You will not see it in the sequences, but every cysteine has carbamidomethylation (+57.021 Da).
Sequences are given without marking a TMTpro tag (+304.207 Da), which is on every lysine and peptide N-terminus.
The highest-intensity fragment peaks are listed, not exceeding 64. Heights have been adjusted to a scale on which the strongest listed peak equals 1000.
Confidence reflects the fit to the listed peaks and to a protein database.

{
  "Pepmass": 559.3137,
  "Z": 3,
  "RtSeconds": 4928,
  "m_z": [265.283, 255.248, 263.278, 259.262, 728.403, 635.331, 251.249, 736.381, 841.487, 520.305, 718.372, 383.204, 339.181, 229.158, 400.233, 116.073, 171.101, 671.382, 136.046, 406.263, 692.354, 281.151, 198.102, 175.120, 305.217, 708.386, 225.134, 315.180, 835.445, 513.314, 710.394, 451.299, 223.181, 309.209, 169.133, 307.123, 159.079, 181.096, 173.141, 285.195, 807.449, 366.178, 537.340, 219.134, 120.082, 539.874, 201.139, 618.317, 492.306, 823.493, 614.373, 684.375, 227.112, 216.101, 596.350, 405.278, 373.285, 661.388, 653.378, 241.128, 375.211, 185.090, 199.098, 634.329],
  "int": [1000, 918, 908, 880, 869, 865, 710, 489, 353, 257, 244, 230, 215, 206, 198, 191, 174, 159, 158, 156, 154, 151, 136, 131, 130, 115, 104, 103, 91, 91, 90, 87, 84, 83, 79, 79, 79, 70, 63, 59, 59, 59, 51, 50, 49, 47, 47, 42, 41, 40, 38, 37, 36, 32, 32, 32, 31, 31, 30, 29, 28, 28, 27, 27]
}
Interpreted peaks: 175.120 (y1 +R) | 400.233 (y3 +PQ) | 513.314 (y4 +L) | 671.382 (y6 +GT) | 728.403 (y7 +G) | 841.487 (y8 +I) | 406.263 (b1 +T) | 520.305 (b2 +N) | 635.331 (b3 +D) | 736.381 (b4 +T) | 835.445 (b5 +V) | 383.204 (y3-NH3) | 596.350 (y5-H2O) | 653.378 (y6-H2O) | 710.394 (y7-H2O) | 718.372 (b4-H2O) | 492.306 (a2) | 708.386 (a4) | 807.449 (a5) | 305.217 (tag ion)
Putative IDs:
* TNDTVIGGTLPQR | 0.99
Molecular formula: C65[13C]7H123N19[15N]2O24
Monoisotopic mass: 1674.9225 Da
Error: -1.9 ppm
Explained intensity: 38%
Neutral mass: 1674.919 Da
Cleavage: one end was not made by the enzyme

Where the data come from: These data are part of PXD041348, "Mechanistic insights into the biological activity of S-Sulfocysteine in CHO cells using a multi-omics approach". The sample comes from Cricetulus griseus. Sample details: run type: fraction series; strain: CHO-K1 GS; material: cells; extract: tryptic peptides, high pH reversed-phase fraction; fraction: fraction 2. For digestion, trypsin was used. Spectra were acquired on timsTOF Pro.